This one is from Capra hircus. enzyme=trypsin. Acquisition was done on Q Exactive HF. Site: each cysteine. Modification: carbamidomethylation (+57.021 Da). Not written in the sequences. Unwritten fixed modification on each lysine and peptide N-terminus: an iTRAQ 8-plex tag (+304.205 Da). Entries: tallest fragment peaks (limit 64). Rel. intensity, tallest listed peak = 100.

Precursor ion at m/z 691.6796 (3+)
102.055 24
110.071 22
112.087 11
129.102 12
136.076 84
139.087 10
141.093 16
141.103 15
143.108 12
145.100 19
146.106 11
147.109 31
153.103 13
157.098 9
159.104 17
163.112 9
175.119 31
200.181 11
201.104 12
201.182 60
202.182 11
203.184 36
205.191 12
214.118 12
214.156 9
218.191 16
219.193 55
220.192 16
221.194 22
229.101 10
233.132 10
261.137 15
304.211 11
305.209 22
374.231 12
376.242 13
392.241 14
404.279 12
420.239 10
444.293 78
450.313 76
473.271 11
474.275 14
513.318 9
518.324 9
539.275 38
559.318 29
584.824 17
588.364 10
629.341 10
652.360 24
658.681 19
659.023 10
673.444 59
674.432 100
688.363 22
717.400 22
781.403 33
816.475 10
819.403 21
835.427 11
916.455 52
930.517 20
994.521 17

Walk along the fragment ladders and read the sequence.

The 3+ precursor at m/z 691.6796 corresponds to a neutral mass of 2072.017 Da.

Stepping through the y ions from the C-terminus, beginning from water plus a proton (19.018):
y1 175.119: +156.101 = R
y ion 444.293: +269.174 = a gap that fits L/I + R (order open)
y ion 559.318: +115.025 = maybe D
y ion 688.363: +129.045 = E
y ion 819.403: +131.040 = M
y ion 916.455: +97.052 = P
Remaining mass between the last y ion and MH+: 1156.57 = a gap, left open

Start at 1.007 (a proton) and follow the b series from the N-terminus:
b1 392.241: +391.234 = S with the terminal +304.21
b2 539.275: +147.034 = M(+15.99)
b3 652.360: +113.085 = L/I
b4 781.403: +129.043 = E
b6 994.521: +213.118 = a gap that fits G + R, or N + V (order open)

Across the two ladders, b 994.521 to the complement of y 916.455: 163.06 = Y

What the steps support is SM[Oxidation]LE[gap 213.118]YPME[gap 115.025][gap 269.174]R; they leave the rest open. L = Leu or Ile.

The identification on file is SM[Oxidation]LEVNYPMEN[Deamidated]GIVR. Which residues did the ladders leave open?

VN weighs 213.111, for the gap of 213.118.
N[Deamidated] weighs 115.027, for the gap of 115.025.
GIV weighs 269.174, for the gap of 269.174.
Total: 2072.023 Da calculated, 2072.017 Da from the precursor.

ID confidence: 99%
Fragment ions: 136.076 is imm Y; 444.293 is y(4); 916.455 is y(8); 539.275 is b(2); 781.403 is b(4); 175.119 is y(1); 559.318 is y(5); 102.055 is imm E; 652.360 is b(3); 688.363 is y(6); 819.403 is y(7); 930.517 is b(6)-CH4SO; 994.521 is b(6); 392.241 is b(1); 112.087 is imm R-NH3; 588.364 is b(3)-CH4SO; 816.475 is b(5)-CH4SO